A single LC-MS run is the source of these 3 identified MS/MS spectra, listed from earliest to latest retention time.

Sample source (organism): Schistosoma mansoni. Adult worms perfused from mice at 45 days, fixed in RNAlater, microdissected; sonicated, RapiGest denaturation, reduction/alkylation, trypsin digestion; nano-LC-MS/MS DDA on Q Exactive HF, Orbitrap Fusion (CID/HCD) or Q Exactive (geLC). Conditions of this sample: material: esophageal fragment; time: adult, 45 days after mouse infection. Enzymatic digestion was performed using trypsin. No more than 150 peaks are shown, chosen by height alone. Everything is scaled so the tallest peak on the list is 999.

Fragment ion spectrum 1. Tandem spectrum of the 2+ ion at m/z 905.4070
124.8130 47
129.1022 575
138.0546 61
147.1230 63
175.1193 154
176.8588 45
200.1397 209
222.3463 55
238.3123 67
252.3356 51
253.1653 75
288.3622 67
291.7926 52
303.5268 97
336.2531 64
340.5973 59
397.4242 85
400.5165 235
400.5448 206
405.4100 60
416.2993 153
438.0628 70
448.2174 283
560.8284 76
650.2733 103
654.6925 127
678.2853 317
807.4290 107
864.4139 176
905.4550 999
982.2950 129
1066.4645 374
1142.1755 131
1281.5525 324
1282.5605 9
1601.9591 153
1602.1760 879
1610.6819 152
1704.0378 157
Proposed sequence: AKAEESQSDTLSDASDR (0.90)
Bond coverage: 7 of 16
From protein: 4'-phosphopantetheine phosphatase (G4VQ30)
Protein positions: 519-535
Species: Schistosoma mansoni
Observed mass: 1808.799 Da
Peak assignments: 175.1193 -> y1, 200.1397 -> b2, 253.1653 -> b3-H2O, 448.2174 -> y4, 650.2733 -> y6, 864.4139 -> y8, 1066.4645 -> y10, 1281.5525 -> y12, 1282.5605 -> y12 isotope, 1610.6819 -> y15

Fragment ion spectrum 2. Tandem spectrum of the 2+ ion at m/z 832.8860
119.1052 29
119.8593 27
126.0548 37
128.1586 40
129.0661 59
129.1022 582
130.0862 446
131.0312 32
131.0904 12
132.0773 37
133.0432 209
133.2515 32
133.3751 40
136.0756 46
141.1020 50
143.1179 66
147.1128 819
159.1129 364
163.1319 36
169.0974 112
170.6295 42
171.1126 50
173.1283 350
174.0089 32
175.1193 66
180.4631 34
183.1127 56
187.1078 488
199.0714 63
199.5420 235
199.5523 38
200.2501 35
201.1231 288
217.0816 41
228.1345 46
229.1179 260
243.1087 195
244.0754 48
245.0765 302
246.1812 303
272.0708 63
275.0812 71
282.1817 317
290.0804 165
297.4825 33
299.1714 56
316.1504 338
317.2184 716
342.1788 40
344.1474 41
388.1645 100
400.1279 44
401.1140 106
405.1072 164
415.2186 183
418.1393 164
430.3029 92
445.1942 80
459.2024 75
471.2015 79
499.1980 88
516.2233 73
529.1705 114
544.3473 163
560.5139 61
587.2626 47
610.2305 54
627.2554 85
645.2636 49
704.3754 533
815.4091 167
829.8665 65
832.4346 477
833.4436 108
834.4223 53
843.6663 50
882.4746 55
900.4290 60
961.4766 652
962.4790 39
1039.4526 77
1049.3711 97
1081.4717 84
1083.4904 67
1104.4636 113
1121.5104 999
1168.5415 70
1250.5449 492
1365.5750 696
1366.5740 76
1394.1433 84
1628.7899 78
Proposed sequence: VSLDEC[+57.0215]EQC[+57.0215]NIAVK (0.99)
Bond coverage: 11 of 13
From protein: Phosphorylase b kinase regulatory subunit (A0A3Q0KPK2)
Protein positions: 225-238
Species: Schistosoma mansoni
Observed mass: 1663.757 Da
Peak assignments: 129.1022 -> y1-H2O, 130.0862 -> y1-NH3, 131.0904 -> y1-NH3 isotope, 133.0432 -> immonium C(cam), 143.1179 -> AV-CO internal, 147.1128 -> y1, 159.1129 -> a2, 169.0974 -> b2-H2O, 171.1126 -> AV internal, 173.1283 -> SL-CO internal, 183.1127 -> SL-H2O internal, 187.1078 -> b2, 201.1231 -> SL internal, 217.0816 -> DE-CO internal, 228.1345 -> NI internal, 229.1179 -> LD internal, 245.0765 -> DE internal, 246.1812 -> y2, 272.0708 -> EC[+57.0215]-H2O internal, 275.0812 -> C[+57.0215]N internal, 282.1817 -> b3-H2O, 290.0804 -> EC[+57.0215] internal, 299.1714 -> NIA internal, 316.1504 -> SLD internal, 317.2184 -> y3, 388.1645 -> C[+57.0215]NI internal, 400.1279 -> C[+57.0215]EQ-H2O internal, 405.1072 -> DEC[+57.0215] internal, 415.2186 -> b4, 418.1393 -> C[+57.0215]EQ internal, 430.3029 -> y4, 445.1942 -> SLDE internal, 459.2024 -> C[+57.0215]NIA internal, 516.2233 -> QC[+57.0215]NI internal, 544.3473 -> y5, 704.3754 -> y6, 815.4091 -> y7-NH3, 961.4766 -> y8, 962.4790 -> y8 isotope, 1121.5104 -> y9, 1250.5449 -> y10, 1365.5750 -> y11, 1366.5740 -> y11 isotope

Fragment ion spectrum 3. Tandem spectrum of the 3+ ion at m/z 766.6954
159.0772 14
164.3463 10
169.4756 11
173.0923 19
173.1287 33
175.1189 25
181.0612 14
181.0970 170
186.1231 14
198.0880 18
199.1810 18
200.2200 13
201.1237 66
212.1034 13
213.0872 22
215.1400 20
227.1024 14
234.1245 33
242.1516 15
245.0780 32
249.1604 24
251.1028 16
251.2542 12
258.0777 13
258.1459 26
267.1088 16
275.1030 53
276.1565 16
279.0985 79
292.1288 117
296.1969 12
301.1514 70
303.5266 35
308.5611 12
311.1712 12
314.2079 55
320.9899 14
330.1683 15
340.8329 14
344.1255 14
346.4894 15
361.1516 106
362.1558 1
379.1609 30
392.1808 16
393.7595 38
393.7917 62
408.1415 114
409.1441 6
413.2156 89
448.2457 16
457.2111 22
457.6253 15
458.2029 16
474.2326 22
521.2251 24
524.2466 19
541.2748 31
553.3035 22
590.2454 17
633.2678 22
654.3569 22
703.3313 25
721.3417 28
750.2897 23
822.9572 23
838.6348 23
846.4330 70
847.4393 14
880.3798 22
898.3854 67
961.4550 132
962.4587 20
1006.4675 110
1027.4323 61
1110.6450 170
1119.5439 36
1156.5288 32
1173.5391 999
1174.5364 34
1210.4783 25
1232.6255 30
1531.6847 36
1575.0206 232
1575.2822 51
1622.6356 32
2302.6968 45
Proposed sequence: YQSLIYDEIPDC[+57.0215]FLQHEK (0.90)
Bond coverage: 8 of 17
Observed mass: 2297.064 Da
Peak assignments: 173.1287 -> SL-CO internal, 201.1237 -> SL internal, 213.0872 -> PD internal, 242.1516 -> LQ internal, 245.0780 -> DE internal, 251.1028 -> YD-CO internal, 258.1459 -> y2-H2O, 267.1088 -> HE internal, 275.1030 -> b2-NH3, 276.1565 -> y2, 279.0985 -> YD internal, 292.1288 -> b2, 296.1969 -> SLI-H2O internal, 314.2079 -> SLI internal, 361.1516 -> b3-H2O, 362.1558 -> b3-H2O isotope, 379.1609 -> b3, 392.1808 -> IYD internal, 408.1415 -> YDE internal, 409.1441 -> YDE internal isotope, 413.2156 -> y3, 474.2326 -> b4-H2O, 521.2251 -> IYDE internal, 524.2466 -> y4-NH3, 541.2748 -> y4, 633.2678 -> PDC[+57.0215]FL internal, 654.3569 -> y5, 961.4550 -> y7, 962.4587 -> y7 isotope, 1173.5391 -> y9, 1174.5364 -> y9 isotope